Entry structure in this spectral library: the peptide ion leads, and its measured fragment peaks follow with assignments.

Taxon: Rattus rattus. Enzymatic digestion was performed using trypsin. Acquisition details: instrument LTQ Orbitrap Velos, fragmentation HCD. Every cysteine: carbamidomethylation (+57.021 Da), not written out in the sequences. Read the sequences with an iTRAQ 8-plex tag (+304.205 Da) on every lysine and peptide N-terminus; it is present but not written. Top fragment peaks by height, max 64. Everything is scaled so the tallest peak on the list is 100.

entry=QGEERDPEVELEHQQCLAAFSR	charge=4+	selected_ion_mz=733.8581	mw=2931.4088
| m/z | Height | Annotation |
| ----- | ----- | ----- |
| 101.07 | 10.14 | imm(Q) |
| 102.05 | 7.92 | imm(E) |
| 110.07 | 100.00 | imm(H) |
| 143.10 | 5.07 |  |
| 147.11 | 4.79 |  |
| 155.09 | 8.53 |  |
| 158.09 | 6.40 | y1-NH3 |
| 175.12 | 19.60 | y1 |
| 201.18 | 13.43 |  |
| 203.18 | 5.93 |  |
| 219.19 | 6.93 |  |
| 221.10 | 5.15 |  |
| 227.10 | 5.36 | PE internal |
| 239.11 | 6.21 | EH-CO internal |
| 245.12 | 8.54 | y2-NH3 |
| 249.10 | 6.47 | EH-H2O internal |
| 262.15 | 7.57 | y2 |
| 266.12 | 11.54 | HQ internal |
| 267.11 | 5.90 | EH internal |
| 392.19 | 7.77 | y3-NH3 |
| 400.13 | 5.21 |  |
| 409.22 | 8.83 | y3 |
| 433.27 | 21.00 | b1 |
| 445.12 | 10.38 |  |
| 452.74 | 6.85 | b5^2+ |
| 474.26 | 8.12 |  |
| 480.25 | 20.83 | y4 |
| 510.25 | 47.49 | b6^2+ |
| 531.76 | 12.94 | y9-H2O^2+ |
| 551.29 | 43.04 | y5 |
| 591.77 | 11.09 |  |
| 609.30 | 16.43 | y10^2+ |
| 618.30 | 14.23 | b13^3+ |
| 619.33 | 14.43 | b3 |
| 623.30 | 30.22 | b8^2+ |
| 623.98 | 15.08 |  |
| 658.84 | 5.19 |  |
| 660.99 | 9.72 | b14^3+ |
| 661.32 | 17.44 | b14^3+ 13C |
| 664.38 | 25.39 | y6 |
| 672.83 | 21.39 | b9^2+ |
| 703.67 | 9.14 | b15^3+ |
| 723.36 | 12.41 |  |
| 729.60 | 9.45 | precursor-NH3^4+ |
| 729.85 | 17.65 | precursor-NH3^4+ 13C |
| 730.10 | 9.70 | precursor-NH3^4+ 13C2 |
| 736.86 | 6.49 |  |
| 737.36 | 75.63 | b10^2+ |
| 742.34 | 4.79 |  |
| 748.37 | 6.34 | b4 |
| 757.35 | 6.06 |  |
| 793.90 | 30.96 | b11^2+ |
| 824.41 | 44.80 | y7 |
| 844.42 | 8.93 | y14^2+ |
| 858.42 | 51.81 | b12^2+ |
| 926.95 | 8.36 | b13^2+ |
| 935.44 | 12.72 | y8-NH3 |
| 952.46 | 48.12 | y8 |
| 954.46 | 8.50 |  |
| 1002.47 | 4.95 | b6-NH3 |
| 1019.50 | 12.65 | b6 |
| 1063.50 | 20.21 | y9-NH3 |
| 1080.52 | 29.76 | y9 |
| 1217.59 | 8.54 | y10 |
P(correct): 99%